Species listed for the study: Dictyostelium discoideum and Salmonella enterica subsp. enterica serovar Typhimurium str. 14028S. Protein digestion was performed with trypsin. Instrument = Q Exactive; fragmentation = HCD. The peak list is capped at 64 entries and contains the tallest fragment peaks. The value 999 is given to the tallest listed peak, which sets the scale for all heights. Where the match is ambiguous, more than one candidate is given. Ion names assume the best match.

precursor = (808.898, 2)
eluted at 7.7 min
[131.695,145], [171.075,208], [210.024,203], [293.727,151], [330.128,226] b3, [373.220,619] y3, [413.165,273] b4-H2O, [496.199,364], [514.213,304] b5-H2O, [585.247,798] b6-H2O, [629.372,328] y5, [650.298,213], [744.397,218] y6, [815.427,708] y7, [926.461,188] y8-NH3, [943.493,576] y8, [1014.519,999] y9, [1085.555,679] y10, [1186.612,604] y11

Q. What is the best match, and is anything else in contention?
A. [+42.0106]-ADTTTAAQADQKPTR
How sure: 99%
Also possible: none found

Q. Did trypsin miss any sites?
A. The peptide contains none.

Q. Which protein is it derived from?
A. Small ribosomal subunit protein uS5 (rps2, P27685, Dictyostelium discoideum), residues 2 to 16.

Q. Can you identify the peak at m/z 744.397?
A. For m/z 744.397, the assignment is y6: the last 6 residues (DQKPTR), charge 1+.

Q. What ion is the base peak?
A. Peak at m/z 1014.519, assigned y9: the last 9 residues (AQADQKPTR), charge 1+.